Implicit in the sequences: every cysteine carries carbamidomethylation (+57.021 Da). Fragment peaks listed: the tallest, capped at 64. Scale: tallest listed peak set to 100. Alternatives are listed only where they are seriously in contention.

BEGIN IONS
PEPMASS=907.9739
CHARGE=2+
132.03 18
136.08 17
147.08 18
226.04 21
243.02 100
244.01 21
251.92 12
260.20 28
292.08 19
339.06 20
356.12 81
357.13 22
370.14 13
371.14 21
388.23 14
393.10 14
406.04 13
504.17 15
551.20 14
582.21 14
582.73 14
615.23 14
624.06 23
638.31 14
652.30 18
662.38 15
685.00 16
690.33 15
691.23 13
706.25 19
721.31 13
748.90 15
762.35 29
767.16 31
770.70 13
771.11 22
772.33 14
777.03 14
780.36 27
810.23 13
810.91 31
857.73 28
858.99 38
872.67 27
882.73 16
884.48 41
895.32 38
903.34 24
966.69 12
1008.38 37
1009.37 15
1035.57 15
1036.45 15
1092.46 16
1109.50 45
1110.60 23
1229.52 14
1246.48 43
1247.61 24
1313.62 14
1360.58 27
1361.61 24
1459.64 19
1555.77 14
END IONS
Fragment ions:
mz,ion
147.08,y1
260.20,y2
388.23,y3
652.30,y5
780.36,y6
895.32,y7
1008.38,y8
1109.50,y9
1246.48,y10
1360.58,y11
1459.64,y12
243.02,b2
356.12,b3
706.25,b6
1035.57,b9
582.21,b10 2+
370.14,y3-H2O
371.14,y3-NH3
762.35,y6-H2O
1092.46,y9-NH3
1229.52,y10-NH3
226.04,b2-NH3
339.06,b3-NH3
903.34,b8-NH3
551.20,y4 or b5-H2O
1555.77,y13-NH3 or b13
136.08,imm Y
357.13,b3 M+1
1009.37,y8 M+1
1110.60,y9 M+1
1247.61,y10 M+1
1361.61,y11 M+1
ID: NQIVNHTLDQTYQLK
Match probability: 99%
Mods: none | Matched intensity: 59% | Cleavages seen: 12 of 14 | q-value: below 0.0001 | Species: Trichodesmium erythraeum | Precursor neutral mass: 1813.933 Da | Residues the ladder does not order: N1-Q2, T11-Y12

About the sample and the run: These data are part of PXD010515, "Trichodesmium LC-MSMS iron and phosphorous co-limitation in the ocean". Derived from Trichodesmium erythraeum IMS101. The peptides come from proteins digested with trypsin. The peptides were measured on Orbitrap Fusion. Expect fragment mass errors of up to 0.5 m/z.